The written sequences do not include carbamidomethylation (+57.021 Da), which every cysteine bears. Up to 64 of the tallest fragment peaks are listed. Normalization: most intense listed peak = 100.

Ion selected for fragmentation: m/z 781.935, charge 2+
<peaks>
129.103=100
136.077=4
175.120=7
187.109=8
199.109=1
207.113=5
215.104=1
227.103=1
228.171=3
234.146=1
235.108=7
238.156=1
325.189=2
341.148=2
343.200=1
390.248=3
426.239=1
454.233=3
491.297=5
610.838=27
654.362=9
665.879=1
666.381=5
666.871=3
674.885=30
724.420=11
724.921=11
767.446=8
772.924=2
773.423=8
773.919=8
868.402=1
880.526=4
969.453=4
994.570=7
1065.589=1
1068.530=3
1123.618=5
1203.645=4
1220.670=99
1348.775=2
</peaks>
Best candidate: DVKPENLLYTSKR - 99%
Elemental formula: C69H115N19O22
Monoisotopic mass: 1561.8464 Da
Cleavages seen: 11 of 12
Measured neutral mass: 1561.855 Da
Order not shown by the fragments: S11-K12
Annotated peaks:
- y(1)+, 175.120
- y(3)+, 390.248
- y(4)+, 491.297
- y(5)+, 654.362
- y(6)+, 767.446
- y(7)+, 880.526
- y(8)+, 994.570
- y(9)+, 1123.618
- y(10)+, 1220.670
- y(10)++, 610.838
- y(11)+, 1348.775
- y(11)++, 674.885
- y(12)++, 724.420
- b(2)+, 215.104
- b(3)+, 343.200
- y(10)-NH3+, 1203.645
- y(11)-H2O++, 665.879
- b(3)-H2O+, 325.189
- a(2)+, 187.109
- p-H2O++, 772.924
- p-NH3++, 773.423
- int PE-CO, 199.109
- int PE, 227.103
- int VK, 228.171
- int PEN, 341.148
- int PENL, 454.233
- Imm-Y, 136.077
- y(12)++ isotope, 724.921
- p-NH3++ isotope, 773.919

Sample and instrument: Species: Homo sapiens. Protein cleavage by trypsin. Note that fragmentation was by HCD.